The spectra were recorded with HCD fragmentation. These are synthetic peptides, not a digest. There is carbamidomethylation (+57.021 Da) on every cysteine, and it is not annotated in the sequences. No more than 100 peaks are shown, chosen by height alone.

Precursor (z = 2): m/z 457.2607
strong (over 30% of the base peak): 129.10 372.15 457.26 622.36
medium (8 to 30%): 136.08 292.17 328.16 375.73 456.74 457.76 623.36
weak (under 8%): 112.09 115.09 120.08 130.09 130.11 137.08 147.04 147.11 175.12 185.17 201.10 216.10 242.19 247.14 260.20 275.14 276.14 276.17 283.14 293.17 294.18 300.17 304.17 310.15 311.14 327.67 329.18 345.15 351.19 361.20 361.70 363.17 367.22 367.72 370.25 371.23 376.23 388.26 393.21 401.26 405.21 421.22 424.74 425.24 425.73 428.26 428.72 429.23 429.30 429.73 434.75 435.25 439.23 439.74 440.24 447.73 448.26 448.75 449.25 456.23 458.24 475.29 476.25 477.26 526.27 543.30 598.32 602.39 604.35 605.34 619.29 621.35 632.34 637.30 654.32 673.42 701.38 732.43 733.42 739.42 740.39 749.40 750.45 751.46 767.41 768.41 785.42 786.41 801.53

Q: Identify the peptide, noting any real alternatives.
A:
- YKFSQLK | high

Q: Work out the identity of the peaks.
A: 120.08 imm(F); 129.10 y1-H2O; 130.09 y1-NH3; 130.11 y1-H2O isotope; 136.08 imm(Y); 137.08 imm(Y) isotope; 147.11 y1; 216.10 internal-SQ; 242.19 y2-H2O; 260.20 y2; 275.14 b2-NH3; 276.14 b2-NH3 isotope; 276.17 internal-KF; 292.17 b2; 293.17 b2 isotope; 327.67 b5²⁺; 329.18 internal-SQL; 345.15 internal-FSQ-H2O; 363.17 internal-FSQ; 367.22 y6-NH3²⁺; 367.72 y6-NH3²⁺ isotope; 370.25 y3-H2O; 371.23 y3-NH3; 375.73 y6²⁺; 376.23 y6²⁺ isotope; 388.26 y3; 421.22 b3-H2O; 439.23 b3; 440.24 b3 isotope; 448.26 p-H2O²⁺; 448.75 p-NH3²⁺; 449.25 p-NH3²⁺ isotope; 475.29 y4; 476.25 internal-FSQL; 477.26 internal-FSQL isotope; 604.35 y5-H2O; 622.36 y5; 623.36 y5 isotope; 637.30 b5-NH3; 654.32 b5; 732.43 y6-H2O; 733.42 y6-NH3; 739.42 a6; 749.40 b6-H2O; 750.45 y6; 751.46 y6 isotope; 767.41 b6; 768.41 b6 isotope